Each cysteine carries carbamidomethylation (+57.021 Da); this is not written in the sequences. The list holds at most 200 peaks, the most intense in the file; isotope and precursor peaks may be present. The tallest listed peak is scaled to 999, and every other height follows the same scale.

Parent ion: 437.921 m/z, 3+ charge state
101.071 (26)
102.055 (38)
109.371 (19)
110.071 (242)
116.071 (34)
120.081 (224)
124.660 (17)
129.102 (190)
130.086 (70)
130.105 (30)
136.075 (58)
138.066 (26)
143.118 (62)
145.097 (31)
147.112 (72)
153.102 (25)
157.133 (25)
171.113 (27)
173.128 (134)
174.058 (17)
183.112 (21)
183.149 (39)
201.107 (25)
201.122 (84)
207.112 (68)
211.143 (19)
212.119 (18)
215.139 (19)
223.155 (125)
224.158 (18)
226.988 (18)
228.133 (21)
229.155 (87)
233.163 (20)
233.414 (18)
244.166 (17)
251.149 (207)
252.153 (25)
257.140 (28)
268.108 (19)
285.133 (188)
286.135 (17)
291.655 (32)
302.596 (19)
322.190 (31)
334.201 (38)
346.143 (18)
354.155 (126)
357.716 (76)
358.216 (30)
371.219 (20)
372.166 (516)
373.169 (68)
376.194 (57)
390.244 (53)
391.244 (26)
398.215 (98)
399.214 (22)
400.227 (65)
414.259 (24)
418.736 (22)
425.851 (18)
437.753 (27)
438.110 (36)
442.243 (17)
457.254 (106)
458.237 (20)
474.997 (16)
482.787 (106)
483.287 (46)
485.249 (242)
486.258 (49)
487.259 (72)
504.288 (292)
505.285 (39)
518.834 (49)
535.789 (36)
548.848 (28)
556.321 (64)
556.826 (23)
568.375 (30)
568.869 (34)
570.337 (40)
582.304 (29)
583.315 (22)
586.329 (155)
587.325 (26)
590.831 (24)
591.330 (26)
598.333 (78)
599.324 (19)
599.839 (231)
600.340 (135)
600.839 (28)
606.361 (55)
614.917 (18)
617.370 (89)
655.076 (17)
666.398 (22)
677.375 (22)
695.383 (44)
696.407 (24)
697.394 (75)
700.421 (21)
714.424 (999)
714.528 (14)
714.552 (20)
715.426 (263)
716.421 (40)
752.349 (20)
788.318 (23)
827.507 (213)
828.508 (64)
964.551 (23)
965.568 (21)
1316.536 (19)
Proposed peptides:
- ISFHLPINSRK	99%
Modified residues: none; Monoisotopic mass: 1310.7459 Da; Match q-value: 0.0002; Organism: Homo sapiens; Peptide ends: one end was not made by the enzyme; Order not shown by the fragments: S9-R10
Fragment ions: 147.112 [y1+] | 390.244 [y3+] | 504.288 [y4+] | 617.370 [y5+] | 714.424 [y6+] | 357.716 [y6++] | 827.507 [y7+] | 414.259 [y7++] | 482.787 [y8++] | 556.321 [y9++] | 371.219 [y9+++] | 599.839 [y10++] | 400.227 [y10+++] | 201.122 [b2+] | 485.249 [b4+] | 598.333 [b5+] | 695.383 [b6+] | 129.102 [y1-H2O+] | 130.086 [y1-NH3+] | 487.259 [y4-NH3+] | 696.407 [y6-H2O+] | 697.394 [y6-NH3+] | 590.831 [y10-H2O++] | 183.112 [b2-H2O+] | 677.375 [b6-H2O+] | 173.128 [a2+] | 457.254 [a4+] | 570.337 [a5+] | 183.149 [int. LP-CO] | 211.143 [int. LP] | 223.155 [int. HL-CO] | 228.133 [int. IN] | 251.149 [int. HL] | 257.140 [int. FH-CO] | 285.133 [int. FH] | 354.155 [int. SFH-H2O] | 372.166 [int. SFH] | 398.215 [int. FHL] | 110.071 [imm. H] | 120.081 [imm. F] | 130.105 [y1-H2O+ iso1] | 224.158 [int. HL-CO iso1] | 252.153 [int. HL iso1] | 286.135 [int. FH iso1] | 358.216 [y6++ iso1] | 373.169 [int. SFH iso1] | 391.244 [y3+ iso1] | 483.287 [y8++ iso1] | 556.826 [y9++ iso1] | 591.330 [y10-H2O++ iso1] | 600.340 [y10++ iso1] | 600.839 [y10++ iso2] | 715.426 [y6+ iso1] | 828.508 [y7+ iso1]

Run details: Organism: Homo sapiens. Sample details: material: brain; extract: sarkosyl-insoluble fraction; method: label-free LC-MS/MS, Q Exactive Plus. The proteins underwent trypsin digestion. Fragmented by HCD.